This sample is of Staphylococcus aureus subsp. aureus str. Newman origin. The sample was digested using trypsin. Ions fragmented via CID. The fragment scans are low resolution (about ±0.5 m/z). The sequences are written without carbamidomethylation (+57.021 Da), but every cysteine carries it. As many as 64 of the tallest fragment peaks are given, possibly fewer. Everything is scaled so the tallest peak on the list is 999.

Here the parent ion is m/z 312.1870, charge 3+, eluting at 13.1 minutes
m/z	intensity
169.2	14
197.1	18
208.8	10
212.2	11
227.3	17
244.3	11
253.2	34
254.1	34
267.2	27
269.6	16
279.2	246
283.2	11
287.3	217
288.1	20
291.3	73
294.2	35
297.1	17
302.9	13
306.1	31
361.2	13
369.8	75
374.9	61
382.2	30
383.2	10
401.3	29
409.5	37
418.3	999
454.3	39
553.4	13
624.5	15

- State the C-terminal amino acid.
  Lysine [K].

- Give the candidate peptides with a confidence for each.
  VPNAVAHVK (0.99)

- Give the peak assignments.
  454.3 y4, 553.4 y5, 369.8 y7 2+, 418.3 y8 2+, 279.2 y8 3+, 382.2 b4, 294.2 b3-NH3

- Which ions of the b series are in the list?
  b4.

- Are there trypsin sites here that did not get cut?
  Zero missed sites.

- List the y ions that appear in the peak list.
  y4, y5, y7 and y8.